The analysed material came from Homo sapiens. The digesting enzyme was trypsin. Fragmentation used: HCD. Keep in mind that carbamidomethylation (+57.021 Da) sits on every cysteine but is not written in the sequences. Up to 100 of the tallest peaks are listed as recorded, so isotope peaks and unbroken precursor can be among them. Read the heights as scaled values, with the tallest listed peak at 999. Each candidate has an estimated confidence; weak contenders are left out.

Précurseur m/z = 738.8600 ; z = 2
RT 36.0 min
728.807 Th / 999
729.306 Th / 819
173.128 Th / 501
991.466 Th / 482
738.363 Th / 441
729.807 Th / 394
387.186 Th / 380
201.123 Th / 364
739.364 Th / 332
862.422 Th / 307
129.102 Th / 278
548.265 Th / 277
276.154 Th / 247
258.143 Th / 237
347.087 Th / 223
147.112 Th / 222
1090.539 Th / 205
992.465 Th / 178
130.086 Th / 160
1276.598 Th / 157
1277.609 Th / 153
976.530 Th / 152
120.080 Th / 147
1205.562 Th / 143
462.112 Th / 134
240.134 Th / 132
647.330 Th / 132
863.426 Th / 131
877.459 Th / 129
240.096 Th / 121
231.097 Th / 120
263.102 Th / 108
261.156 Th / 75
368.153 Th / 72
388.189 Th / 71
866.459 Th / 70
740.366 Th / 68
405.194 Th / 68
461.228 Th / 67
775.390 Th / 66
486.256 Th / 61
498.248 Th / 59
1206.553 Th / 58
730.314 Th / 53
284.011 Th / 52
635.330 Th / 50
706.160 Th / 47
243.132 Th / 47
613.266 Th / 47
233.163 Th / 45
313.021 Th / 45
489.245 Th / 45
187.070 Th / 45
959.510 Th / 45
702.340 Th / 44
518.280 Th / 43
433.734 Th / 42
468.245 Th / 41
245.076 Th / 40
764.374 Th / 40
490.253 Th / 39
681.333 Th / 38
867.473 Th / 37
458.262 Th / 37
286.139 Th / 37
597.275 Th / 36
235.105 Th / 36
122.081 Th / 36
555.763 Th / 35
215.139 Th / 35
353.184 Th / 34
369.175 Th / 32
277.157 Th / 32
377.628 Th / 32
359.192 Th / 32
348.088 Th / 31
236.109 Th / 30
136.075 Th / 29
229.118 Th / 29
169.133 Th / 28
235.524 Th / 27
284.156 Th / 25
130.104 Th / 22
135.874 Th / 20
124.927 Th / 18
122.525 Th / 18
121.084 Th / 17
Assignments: 129.102 y1-H2O, 130.086 y1-NH3, 130.104 y1-H2O isotope, 147.112 y1, 173.128 a2, 187.070 internal-AD, 201.123 b2, 229.118 internal-VE, 240.134 internal-VSA-H2O, 258.143 internal-VSA, 261.156 y2, 286.139 internal-ADV, 359.192 a4, 369.175 b4-H2O, 387.186 b4, 388.189 b4 isotope, 458.262 a5, 461.228 y4, 468.245 b5-H2O, 486.256 b5, 548.265 y5, 647.330 y6, 775.390 y7, 862.422 y8, 863.426 y8 isotope, 991.466 y9, 992.465 y9 isotope, 1090.539 y10, 1205.562 y11, 1276.598 y12, 1277.609 y12 isotope
Sequences that fit:
1. SLADVESQVSAQ(+0.98)NK: 0.85
2. SLADVESQVSAQN(+0.98)K: 0.15
Modified residues: deamidation on Q12
Mass error: -3.3 ppm
Explained intensity: 45%
Backbone bonds with an ion: 11 of 13
Organism: Homo sapiens
Order not fixed by the main ion series: S1-L2, A11-Q12